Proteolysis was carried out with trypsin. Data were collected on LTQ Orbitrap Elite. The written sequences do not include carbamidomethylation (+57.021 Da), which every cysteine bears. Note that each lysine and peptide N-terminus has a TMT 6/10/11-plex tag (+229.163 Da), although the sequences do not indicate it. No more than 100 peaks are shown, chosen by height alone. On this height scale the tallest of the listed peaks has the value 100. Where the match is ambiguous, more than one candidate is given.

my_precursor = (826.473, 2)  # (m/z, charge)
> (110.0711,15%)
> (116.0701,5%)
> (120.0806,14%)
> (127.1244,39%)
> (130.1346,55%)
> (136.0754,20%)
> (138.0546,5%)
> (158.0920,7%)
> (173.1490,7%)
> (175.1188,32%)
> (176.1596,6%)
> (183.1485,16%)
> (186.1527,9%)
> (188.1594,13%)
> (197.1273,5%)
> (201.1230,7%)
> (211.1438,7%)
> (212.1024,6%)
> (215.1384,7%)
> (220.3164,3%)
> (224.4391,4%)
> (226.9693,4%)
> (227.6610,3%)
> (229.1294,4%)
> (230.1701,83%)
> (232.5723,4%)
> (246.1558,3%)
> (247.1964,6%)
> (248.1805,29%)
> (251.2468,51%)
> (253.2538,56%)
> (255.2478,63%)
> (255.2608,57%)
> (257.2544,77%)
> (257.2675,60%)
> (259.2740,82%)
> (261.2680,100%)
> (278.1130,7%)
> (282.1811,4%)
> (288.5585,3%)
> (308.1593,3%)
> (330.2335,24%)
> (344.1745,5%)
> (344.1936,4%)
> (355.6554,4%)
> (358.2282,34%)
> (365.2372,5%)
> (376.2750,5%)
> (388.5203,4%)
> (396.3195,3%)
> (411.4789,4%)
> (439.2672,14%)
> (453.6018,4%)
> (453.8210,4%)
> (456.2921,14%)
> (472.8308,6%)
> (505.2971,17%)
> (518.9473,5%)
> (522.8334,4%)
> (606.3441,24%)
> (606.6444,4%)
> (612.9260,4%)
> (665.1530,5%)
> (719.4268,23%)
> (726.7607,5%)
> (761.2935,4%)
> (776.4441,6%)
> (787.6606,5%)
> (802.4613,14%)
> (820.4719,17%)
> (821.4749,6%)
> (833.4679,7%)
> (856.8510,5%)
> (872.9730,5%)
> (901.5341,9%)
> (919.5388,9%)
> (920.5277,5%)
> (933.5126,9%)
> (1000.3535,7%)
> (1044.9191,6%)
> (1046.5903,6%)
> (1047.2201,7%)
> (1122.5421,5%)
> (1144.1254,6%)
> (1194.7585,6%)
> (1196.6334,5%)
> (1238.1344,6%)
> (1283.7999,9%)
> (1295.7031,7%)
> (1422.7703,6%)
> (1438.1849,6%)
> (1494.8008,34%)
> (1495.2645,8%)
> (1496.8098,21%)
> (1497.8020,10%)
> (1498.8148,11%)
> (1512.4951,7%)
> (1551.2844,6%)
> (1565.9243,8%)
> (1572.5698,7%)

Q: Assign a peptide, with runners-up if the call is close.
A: QFTLTVYNPLAR
Confidence: almost certain, 99%

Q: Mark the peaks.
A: imm(F) 120.0806, reporter ion 127.1244, reporter ion 130.1346, imm(Y) 136.0754, y1-NH3 158.0920, y1 175.1188, y2-NH3 229.1294, whole tag 230.1701, y2 246.1558, PLA internal 282.1811, a1 330.2335, b1 358.2282, y4-NH3 439.2672, y4 456.2921, b2 505.2971, b3 606.3441, b4 719.4268, b5-H2O 802.4613, b5 820.4719, b5 iso1 821.4749, b6-H2O 901.5341, b6 919.5388, y8 933.5126, y9 1046.5903

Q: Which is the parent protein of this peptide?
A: Alpha-mannosidase (MGAL_10B028265, A0A8B6FCA2), residues 377 to 388.

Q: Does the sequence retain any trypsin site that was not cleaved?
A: No missed cleavages.